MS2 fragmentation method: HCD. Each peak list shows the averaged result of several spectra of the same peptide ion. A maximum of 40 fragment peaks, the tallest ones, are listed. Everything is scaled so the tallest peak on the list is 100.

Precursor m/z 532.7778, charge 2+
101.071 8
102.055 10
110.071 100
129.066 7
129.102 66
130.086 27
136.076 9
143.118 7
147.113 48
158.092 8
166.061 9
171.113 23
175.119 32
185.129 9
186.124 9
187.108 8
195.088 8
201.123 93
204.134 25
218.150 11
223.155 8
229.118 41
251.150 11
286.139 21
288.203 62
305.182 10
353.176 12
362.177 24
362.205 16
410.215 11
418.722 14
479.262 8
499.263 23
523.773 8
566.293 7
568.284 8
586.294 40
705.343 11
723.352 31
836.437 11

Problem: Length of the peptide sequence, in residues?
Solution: The peptide has 10 residues.

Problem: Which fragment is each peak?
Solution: 147.113: y1 +K, 204.134: y2 +G, 305.182: y3 +T, 362.205: y4 +G, 499.263: y5 +H, 586.294: y6 +S, 723.352: y7 +H, 362.177: y7^2+, 836.437: y8 +L, 418.722: y8^2+, 229.118: b2 +DL, 479.262: b4 +LH, 566.293: b5 +S, 129.102: y1-H2O, 130.086: y1-NH3, 186.124: y2-H2O, 187.108: y2-NH3, 568.284: y6-H2O, 705.343: y7-H2O, 353.176: y7-H2O^2+, 201.123: a2, 523.773: precursor-H2O^2+, 195.088: int(HG), 223.155: int(LH-CO), 251.150: int(LH), 110.071: imm H

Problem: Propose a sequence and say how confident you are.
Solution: DLLHSHGTGK
Posterior probability: 99%

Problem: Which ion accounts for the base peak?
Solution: m/z 110.071 is assigned as imm H, that is, the immonium ion of histidine.

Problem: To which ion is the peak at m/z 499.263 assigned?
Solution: m/z 499.263 is identified as y5, representing the last 5 residues (HGTGK), charge 1+.